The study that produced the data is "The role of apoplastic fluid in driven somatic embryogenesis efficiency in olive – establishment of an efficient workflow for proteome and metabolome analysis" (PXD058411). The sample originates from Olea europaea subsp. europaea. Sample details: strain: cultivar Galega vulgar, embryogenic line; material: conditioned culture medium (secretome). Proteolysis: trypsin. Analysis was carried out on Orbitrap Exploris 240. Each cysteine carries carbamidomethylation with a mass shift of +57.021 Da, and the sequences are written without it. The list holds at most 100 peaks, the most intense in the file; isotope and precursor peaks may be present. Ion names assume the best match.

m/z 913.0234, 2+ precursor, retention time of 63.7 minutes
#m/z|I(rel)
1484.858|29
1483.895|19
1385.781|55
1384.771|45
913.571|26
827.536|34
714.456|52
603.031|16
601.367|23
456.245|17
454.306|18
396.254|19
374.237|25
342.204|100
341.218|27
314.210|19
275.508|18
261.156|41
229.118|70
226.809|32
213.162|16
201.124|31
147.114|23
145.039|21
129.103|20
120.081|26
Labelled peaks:
  147.114 y1
  261.156 y2
  374.237 y3
  601.367 y5
  714.456 y6
  827.536 y7
  1384.771 y12
  229.118 b2
  342.204 b3
  129.103 y1-H2O
  201.124 a2
  314.210 a3
  213.162 internal LV
  341.218 internal NII
  454.306 internal NIIL
  456.245 internal DNII
  1385.781 y12 M+1
Assignment: LDLVTNDNIILNLINK
Estimated probability: 0.99
Modified residues: none
Formula: C81H141N21O26
Precursor error: -1.9 ppm
Backbone bonds with an ion: 9 of 15
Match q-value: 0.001